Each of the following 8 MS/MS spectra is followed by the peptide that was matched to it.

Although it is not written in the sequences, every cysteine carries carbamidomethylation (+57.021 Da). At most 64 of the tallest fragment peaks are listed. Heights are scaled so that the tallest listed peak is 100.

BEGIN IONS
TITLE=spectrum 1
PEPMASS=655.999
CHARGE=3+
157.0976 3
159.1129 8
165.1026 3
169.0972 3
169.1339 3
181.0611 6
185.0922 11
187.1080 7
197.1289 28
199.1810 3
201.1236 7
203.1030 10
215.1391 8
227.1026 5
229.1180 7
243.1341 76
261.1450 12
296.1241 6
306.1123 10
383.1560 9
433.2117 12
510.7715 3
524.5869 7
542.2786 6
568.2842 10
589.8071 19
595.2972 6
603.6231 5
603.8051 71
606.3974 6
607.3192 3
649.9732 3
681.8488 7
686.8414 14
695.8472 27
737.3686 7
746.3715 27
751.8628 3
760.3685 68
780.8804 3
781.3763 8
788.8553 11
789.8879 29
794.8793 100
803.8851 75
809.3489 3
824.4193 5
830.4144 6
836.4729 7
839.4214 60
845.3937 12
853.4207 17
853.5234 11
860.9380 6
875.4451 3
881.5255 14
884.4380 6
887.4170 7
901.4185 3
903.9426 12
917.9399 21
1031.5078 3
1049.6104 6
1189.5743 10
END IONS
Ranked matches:
- DRNRPYVFSAPSESVEL	fairly high
Elemental formula: C86H132N24O29
Monoisotopic mass: 1964.9592 Da
Bond coverage: 7 of 16
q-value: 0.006
Protein: Paired-Ig-like receptor A2 (Pira2, F8VQ94)
Fragment assignments:
157.10  int. PS-CO
159.11  int. SV-CO
169.10  int. AP
185.09  int. PS
187.11  int. SV
201.12  int. VE-CO
229.12  int. VE
243.13  y2-H2O
261.15  y2
542.28  b4
568.28  b9^2
595.30  b10-NH3^2
603.81  b10^2
686.84  b12-H2O^2
695.85  b12^2
751.86  b13-NH3^2
760.37  y7
794.88  b14-H2O^2
803.89  b14^2
853.42  b15^2
884.44  b7-NH3
917.94  b16^2
1031.51  b8-NH3
1189.57  b10-NH3

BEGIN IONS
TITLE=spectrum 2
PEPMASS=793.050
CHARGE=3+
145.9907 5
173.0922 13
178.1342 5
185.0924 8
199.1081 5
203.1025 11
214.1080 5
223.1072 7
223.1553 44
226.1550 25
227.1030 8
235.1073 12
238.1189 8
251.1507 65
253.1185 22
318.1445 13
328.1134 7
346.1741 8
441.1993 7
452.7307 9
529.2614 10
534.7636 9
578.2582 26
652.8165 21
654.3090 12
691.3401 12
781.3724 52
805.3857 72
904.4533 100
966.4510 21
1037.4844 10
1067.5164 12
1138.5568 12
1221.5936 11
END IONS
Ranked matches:
- HLPDDINVYATTAANPKESSYA	high
Elemental formula: C104H157N27O37
Monoisotopic mass: 2376.1234 Da
Bond coverage: 11 of 21
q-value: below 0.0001
Protein: Legumain (Lgmn, O89017)
Fragment assignments:
173.09  int. AT
185.09  int. TT-H2O
203.10  int. TT
223.16  a2
226.16  int. PK
235.11  y2-H2O
251.15  b2
253.12  y2
328.11  int. PDD
346.17  b6^2
441.20  int. LPDD
452.73  b8^2
529.26  int. PKESS
578.26  b5
654.31  int. PDDINV
691.34  b6
781.37  y7
805.39  b7
904.45  b8
966.45  y9
1037.48  y10
1067.52  b9
1138.56  b10
1221.59  b11-H2O

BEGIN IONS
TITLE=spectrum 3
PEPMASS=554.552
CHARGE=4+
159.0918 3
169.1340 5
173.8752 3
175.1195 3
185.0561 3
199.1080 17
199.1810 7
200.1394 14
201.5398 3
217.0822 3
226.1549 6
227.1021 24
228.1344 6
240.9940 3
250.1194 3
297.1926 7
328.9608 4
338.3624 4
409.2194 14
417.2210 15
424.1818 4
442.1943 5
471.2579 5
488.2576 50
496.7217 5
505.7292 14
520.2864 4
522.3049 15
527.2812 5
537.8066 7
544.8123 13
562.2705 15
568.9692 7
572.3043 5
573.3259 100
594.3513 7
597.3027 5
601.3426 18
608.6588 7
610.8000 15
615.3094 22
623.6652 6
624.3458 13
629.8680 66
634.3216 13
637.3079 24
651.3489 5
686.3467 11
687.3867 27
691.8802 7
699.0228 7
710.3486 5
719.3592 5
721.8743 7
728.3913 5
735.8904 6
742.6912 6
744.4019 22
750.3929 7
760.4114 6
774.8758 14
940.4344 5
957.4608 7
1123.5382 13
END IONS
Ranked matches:
- GVKDTNLNDLGPRALEIYRA	high
Elemental formula: C96H159N29O31
Monoisotopic mass: 2214.1757 Da
Bond coverage: 10 of 19
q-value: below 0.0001
Protein: Disintegrin and metalloproteinase domain-containing protein 8 (Adam8, Q05910)
Fragment assignments:
200.14  int. NL-CO
217.08  int. DT
228.13  int. NL
409.22  y3
522.30  y4
544.81  y9^2
572.30  y15^3
573.33  y10^2
597.30  b6-H2O
615.31  b6
629.87  y11^2
634.32  y5-NH3
651.35  y5
687.39  y12^2
728.39  b7
735.89  y13-NH3^2
744.40  y13^2
940.43  b9-NH3
957.46  b9

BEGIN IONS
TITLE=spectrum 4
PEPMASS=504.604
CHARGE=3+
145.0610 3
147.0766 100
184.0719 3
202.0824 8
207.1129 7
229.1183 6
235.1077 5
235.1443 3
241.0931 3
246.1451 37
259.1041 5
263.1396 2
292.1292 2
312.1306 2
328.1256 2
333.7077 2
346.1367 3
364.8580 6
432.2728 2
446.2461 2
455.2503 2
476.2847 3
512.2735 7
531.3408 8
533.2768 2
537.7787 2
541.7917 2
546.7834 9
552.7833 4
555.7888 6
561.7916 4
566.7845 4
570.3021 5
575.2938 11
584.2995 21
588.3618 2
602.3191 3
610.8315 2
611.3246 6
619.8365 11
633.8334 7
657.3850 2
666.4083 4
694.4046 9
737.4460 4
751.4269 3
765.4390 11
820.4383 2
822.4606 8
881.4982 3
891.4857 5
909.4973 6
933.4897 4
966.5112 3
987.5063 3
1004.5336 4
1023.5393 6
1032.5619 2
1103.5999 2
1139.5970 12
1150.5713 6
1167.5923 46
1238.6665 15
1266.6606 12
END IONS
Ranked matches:
- RKFVYAGSNSGVVQ	high
Elemental formula: C67H106N20O20
Monoisotopic mass: 1510.7892 Da
Bond coverage: 11 of 13
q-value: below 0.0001
Protein: Semaphorin-4D (Sema4d, O09126)
Fragment assignments:
145.06  int. GS
147.08  y1
184.07  int. SN-H2O
202.08  int. SN
207.11  int. YA-CO
229.12  y2-NH3
235.11  int. YA
235.14  int. VY-CO
241.09  int. GSN-H2O
246.15  y2
259.10  int. GSN
263.14  int. VY
292.13  int. YAG
346.14  int. GSNS
432.27  b3
446.25  b8-H2O^2
455.25  b8^2
512.27  b9^2
531.34  b4
546.78  b10-H2O^2
555.79  b10^2
575.29  b11-H2O^2
584.30  b11^2
633.83  b12^2
666.41  a5
694.40  b5
737.45  a6
765.44  b6
822.46  b7
881.50  a8
891.49  b8-H2O
909.50  b8
1023.54  b9
1139.60  a11
1150.57  b11-NH3
1167.59  b11
1238.67  a12
1266.66  b12

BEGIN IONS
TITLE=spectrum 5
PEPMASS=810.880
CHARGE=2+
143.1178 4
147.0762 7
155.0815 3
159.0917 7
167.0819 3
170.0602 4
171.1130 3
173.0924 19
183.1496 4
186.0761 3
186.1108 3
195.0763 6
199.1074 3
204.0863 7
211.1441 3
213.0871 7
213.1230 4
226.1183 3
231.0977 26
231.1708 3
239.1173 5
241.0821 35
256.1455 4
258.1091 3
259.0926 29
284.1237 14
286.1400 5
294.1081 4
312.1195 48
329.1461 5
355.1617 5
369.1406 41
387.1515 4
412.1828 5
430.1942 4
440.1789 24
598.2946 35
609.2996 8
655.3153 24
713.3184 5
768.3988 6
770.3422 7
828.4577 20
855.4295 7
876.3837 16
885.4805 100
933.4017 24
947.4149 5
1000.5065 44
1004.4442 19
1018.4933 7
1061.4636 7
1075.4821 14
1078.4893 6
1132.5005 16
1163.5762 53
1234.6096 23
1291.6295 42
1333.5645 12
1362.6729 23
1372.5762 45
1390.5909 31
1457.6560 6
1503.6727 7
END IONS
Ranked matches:
- EEAGAYDGPRTADGIV	high
Elemental formula: C68H105N19O27
Monoisotopic mass: 1619.7427 Da
Bond coverage: 10 of 15
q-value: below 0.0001
Protein: Protein disulfide-isomerase A3 (Pdia3, P27773)
Fragment assignments:
143.12  int. GI-CO
155.08  int. GP
171.11  int. GI
173.09  int. TA
231.10  a2
231.17  y2
241.08  b2-H2O
258.11  int. EAG
259.09  b2
286.14  int. DGI
312.12  b3-H2O
329.15  int. EAGA
369.14  b4-H2O
387.15  b4
440.18  b5-H2O
598.29  int. PRTADG
609.30  y12-NH3^2
828.46  y8
885.48  y9
1000.51  y10
1163.58  y11
1234.61  y12
1291.63  y13
1333.56  b13
1362.67  y14
1372.58  b14-H2O
1390.59  b14
1503.67  b15

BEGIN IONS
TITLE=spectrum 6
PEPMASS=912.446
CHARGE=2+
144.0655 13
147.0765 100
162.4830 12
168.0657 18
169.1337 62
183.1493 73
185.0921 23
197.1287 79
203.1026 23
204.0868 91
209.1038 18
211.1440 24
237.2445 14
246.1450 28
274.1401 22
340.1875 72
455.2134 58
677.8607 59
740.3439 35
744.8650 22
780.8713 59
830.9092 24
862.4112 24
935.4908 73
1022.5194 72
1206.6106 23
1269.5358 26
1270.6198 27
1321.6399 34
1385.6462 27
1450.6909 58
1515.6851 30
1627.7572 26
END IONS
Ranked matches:
- VPLEDTM(ox)SPRTSFTVQ	fairly high
Elemental formula: C78H126N20O28S
Monoisotopic mass: 1822.8771 Da
Bond coverage: 7 of 15
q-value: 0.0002
Protein: Interleukin-6 receptor subunit beta (Il6st, Q00560)
Fragment assignments:
147.08  y1
169.13  a2
183.15  int. PL-CO
185.09  int. SP
197.13  b2
211.14  int. PL
246.15  y2
340.19  int. PLE
455.21  int. PLED
780.87  b14-H2O^2
830.91  b15-NH3^2
935.49  y8
1022.52  y9
1206.61  y11-CH4SO
1270.62  y11
1321.64  y12-CH4SO
1385.65  y12
1450.69  y13-CH4SO
1627.76  y14

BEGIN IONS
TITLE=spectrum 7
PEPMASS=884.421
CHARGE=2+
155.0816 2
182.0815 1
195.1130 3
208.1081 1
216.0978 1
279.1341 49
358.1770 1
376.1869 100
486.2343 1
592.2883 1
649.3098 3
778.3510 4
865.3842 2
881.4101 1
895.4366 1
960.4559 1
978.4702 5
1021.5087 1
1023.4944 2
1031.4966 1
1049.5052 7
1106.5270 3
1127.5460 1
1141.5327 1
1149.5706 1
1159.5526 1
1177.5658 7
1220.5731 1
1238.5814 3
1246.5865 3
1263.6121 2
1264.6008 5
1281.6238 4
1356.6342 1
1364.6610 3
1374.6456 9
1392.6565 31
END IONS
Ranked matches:
- GPPPYHESLAGASQPPY	high
Elemental formula: C81H114N20O25
Monoisotopic mass: 1766.8264 Da
Bond coverage: 12 of 16
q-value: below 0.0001
Protein: Protein shisa-5 (Shisa5, Q9D7I0)
Fragment assignments:
155.08  b2
182.08  y1
195.11  int. PP
216.10  int. SQ
279.13  y2
358.18  y3-H2O
376.19  y3
486.23  y4-H2O
592.29  int. PPPYH
649.31  b6
778.35  b7
865.38  b8
960.46  b9-H2O
978.47  b9
1021.51  a10
1031.50  b10-H2O
1049.51  b10
1106.53  b11
1149.57  a12
1159.55  b12-H2O
1177.57  b12
1238.58  y12-H2O
1246.59  b13-H2O
1264.60  b13
1364.66  a14
1374.65  b14-H2O
1392.66  b14

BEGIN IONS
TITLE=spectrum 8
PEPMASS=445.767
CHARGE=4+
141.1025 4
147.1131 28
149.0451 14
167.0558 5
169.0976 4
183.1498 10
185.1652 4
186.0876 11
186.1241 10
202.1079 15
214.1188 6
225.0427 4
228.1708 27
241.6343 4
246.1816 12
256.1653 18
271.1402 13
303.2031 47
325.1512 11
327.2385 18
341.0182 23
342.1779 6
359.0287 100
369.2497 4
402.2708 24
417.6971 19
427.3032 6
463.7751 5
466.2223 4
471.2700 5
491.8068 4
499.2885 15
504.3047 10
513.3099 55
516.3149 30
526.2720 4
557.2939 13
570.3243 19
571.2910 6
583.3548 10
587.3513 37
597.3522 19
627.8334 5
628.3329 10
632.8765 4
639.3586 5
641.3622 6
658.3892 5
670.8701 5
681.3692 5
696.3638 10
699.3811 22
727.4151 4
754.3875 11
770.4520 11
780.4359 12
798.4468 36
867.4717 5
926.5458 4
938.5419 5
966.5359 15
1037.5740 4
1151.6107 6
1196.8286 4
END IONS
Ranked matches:
- VKVLDAVRGSPAANVGVK	high
Elemental formula: C78H138N24O23
Monoisotopic mass: 1779.0367 Da
Bond coverage: 11 of 17
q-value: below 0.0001
Protein: Transthyretin (TTR, O46375)
Fragment assignments:
141.10  int. PA-CO
147.11  y1
169.10  int. PA
186.09  int. AN
186.12  int. NV-CO
214.12  int. NV
228.17  b2
246.18  y2
256.17  int. VGV
271.14  int. NVG
303.20  y3
327.24  b3
342.18  int. ANVG
402.27  y4
499.29  y5-NH3
504.30  b10-H2O^2
513.31  b10^2
516.31  y5
570.32  y6-NH3
587.35  y6
597.35  b12^2
632.88  b13^2
641.36  y7-NH3
658.39  y7
670.87  y14^2
727.42  y15^2

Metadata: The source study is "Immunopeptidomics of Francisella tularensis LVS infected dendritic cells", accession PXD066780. Enzyme field: none; sample not digested. Mass spectrometer: Q Exactive.